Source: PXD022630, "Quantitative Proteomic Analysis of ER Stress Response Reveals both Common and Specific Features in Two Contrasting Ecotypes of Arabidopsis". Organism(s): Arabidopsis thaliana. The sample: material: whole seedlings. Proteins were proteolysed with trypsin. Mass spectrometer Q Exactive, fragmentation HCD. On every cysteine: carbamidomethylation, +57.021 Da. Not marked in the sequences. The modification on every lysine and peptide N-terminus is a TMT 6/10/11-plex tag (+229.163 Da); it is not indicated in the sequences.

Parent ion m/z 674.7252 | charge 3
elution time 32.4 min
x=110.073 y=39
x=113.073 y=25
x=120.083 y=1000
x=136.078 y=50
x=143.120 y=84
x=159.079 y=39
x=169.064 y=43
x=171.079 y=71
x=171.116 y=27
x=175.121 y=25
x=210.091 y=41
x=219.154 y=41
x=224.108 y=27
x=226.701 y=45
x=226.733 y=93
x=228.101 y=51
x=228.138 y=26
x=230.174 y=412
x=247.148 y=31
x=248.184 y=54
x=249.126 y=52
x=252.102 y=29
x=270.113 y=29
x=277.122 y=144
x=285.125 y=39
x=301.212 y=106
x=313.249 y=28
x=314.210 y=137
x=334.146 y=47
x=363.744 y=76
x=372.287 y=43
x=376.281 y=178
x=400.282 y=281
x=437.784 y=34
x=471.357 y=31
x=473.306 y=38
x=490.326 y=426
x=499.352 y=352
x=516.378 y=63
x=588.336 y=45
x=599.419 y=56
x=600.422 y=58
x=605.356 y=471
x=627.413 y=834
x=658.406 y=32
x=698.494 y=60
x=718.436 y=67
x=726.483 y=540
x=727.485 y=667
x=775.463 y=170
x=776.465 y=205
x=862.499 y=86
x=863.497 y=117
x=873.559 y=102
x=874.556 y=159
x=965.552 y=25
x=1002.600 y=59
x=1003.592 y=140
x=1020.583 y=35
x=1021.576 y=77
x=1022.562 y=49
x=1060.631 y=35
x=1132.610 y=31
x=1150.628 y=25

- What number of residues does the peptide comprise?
  Its length is 15 residues.

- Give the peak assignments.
    376.28 y1+ +K
  490.33 y2+ +N
  605.36 y3+ +D
  718.44 y4+ +I
  775.46 y5+ +G
  862.50 y6+ +S
  301.21 b1+ +A
  400.28 b2+ +V
  499.35 b3+ +V
  627.41 b4+ +Q
  726.48 b5+ +V
  873.56 b6+ +F
  1002.60 b7+ +E
  372.29 a2+
  471.36 a3+
  599.42 a4+
  698.49 a5+
  143.12 internal-GI-CO
  159.08 internal-GT
  171.12 internal-GI
  219.15 internal-VF-CO
  228.14 internal-VQ
  247.15 internal-VF
  249.13 internal-FE-CO
  277.12 internal-FE
  334.15 internal-FEG
  120.08 immonium F
  230.17 intact tag

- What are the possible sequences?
  AVVQVFEGTSGIDNK - very high

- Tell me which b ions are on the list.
  b1, b2, b3, b4, b5, b6 and b7.

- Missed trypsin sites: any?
  There are none.

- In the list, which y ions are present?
  y1, y2, y3, y4, y5 and y6.

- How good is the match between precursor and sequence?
  The expected m/z is 674.7139, making the error +16.7 ppm.